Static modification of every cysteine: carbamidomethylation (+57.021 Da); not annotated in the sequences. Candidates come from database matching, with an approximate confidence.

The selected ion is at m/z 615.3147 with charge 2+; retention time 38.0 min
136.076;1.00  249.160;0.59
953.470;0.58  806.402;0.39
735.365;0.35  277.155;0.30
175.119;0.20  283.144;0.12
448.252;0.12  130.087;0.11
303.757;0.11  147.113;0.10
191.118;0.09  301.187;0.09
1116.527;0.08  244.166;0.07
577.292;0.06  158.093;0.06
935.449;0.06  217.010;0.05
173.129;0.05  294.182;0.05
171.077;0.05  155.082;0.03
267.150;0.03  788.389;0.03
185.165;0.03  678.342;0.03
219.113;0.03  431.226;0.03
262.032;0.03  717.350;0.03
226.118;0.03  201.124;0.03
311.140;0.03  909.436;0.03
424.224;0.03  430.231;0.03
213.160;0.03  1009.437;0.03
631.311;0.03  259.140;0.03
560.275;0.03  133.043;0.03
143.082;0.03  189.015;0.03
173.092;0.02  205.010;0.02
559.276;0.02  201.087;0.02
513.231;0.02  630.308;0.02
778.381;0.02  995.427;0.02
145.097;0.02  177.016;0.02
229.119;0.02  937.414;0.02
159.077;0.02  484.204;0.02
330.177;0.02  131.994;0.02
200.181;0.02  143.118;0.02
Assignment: IYFAGTETATR
Conf.: very strong
Modifications: none
Calculated monoisotopic mass: 1228.6088 Da
Mass error: +4.9 ppm
Cleavages seen: 8 of 10
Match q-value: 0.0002
Protein's organism: Equus caballus
Order not shown by the fragments: T8-T10
Matched peaks:
136.076;1.00 [Y immonium]  249.160;0.59 [a(2)]
953.470;0.58 [y(9)]  806.402;0.39 [y(8)]
735.365;0.35 [y(7)]  277.155;0.30 [b(2)]
175.119;0.20 [y(1)]  283.144;0.12 [YF-28 internal]
448.252;0.12 [y(4)]  130.087;0.11 [n/a]
303.757;0.11 [n/a]  147.113;0.10 [n/a]
191.118;0.09 [FA-28 internal]  301.187;0.09 [n/a]
1116.527;0.08 [y(10)]  244.166;0.07 [n/a]
577.292;0.06 [y(5)]  158.093;0.06 [y(1)-17]
935.449;0.06 [n/a]  217.010;0.05 [n/a]
173.129;0.05 [n/a]  294.182;0.05 [n/a]
171.077;0.05 [n/a]  155.082;0.03 [TA-18 internal]
267.150;0.03 [n/a]  788.389;0.03 [y(8)-18]
185.165;0.03 [n/a]  678.342;0.03 [y(6)]
219.113;0.03 [FA internal]  431.226;0.03 [y(4)-17]
262.032;0.03 [n/a]  717.350;0.03 [y(7)-18]
226.118;0.03 [n/a]  201.124;0.03 [n/a]
311.140;0.03 [YF internal]  909.436;0.03 [n/a]
424.224;0.03 [b(3)]  430.231;0.03 [n/a]
213.160;0.03 [n/a]  1009.437;0.03 [n/a]
631.311;0.03 [n/a]  259.140;0.03 [n/a]
560.275;0.03 [n/a]  133.043;0.03 [n/a]
143.082;0.03 [n/a]  189.015;0.03 [n/a]
173.092;0.02 [TA internal]  205.010;0.02 [n/a]
559.276;0.02 [n/a]  201.087;0.02 [n/a]
513.231;0.02 [n/a]  630.308;0.02 [n/a]
778.381;0.02 [n/a]  995.427;0.02 [n/a]
145.097;0.02 [TA-28 internal]  177.016;0.02 [n/a]
229.119;0.02 [n/a]  937.414;0.02 [n/a]
159.077;0.02 [GT internal]  484.204;0.02 [n/a]
330.177;0.02 [y(3)-17]  131.994;0.02 [n/a]
200.181;0.02 [n/a]  143.118;0.02 [n/a]

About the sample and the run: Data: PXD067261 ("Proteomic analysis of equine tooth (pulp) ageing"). This sample is of Equus caballus origin. Digestion: trypsin. The mass spectrometer used for acquisition was Q Exactive HF.